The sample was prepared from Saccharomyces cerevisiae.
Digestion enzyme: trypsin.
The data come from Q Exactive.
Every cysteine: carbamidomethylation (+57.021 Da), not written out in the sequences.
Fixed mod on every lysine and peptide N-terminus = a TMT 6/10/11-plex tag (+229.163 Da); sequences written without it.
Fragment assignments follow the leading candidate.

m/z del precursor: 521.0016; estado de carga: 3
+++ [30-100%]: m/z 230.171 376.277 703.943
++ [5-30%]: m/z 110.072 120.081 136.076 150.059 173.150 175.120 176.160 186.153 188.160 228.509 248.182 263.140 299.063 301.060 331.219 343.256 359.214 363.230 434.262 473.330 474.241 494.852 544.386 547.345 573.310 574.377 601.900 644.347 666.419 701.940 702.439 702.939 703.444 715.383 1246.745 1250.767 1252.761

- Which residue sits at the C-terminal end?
  K (lysine).

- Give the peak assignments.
  376.28 y1, 494.85 y5++, 544.39 y6++, 601.90 y7++, 359.21 b1, 474.24 b2, 573.31 b3, 644.35 b4, 715.38 b5, 331.22 a1, 230.17 cleaved tag

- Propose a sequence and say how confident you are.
  EDVAALKK, very high, 99%

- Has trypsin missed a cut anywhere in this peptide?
  It contains 1, located after K7.

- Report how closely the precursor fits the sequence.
  A theoretical m/z of 521.0025 puts the error at -1.6 ppm.

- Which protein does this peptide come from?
  Large ribosomal subunit protein eL6A (RPL6A, Q02326), residues 13 to 20.

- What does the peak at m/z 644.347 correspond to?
  The signal at m/z 644.347 corresponds to b4, namely the first 4 residues (EDVA), charge 1+.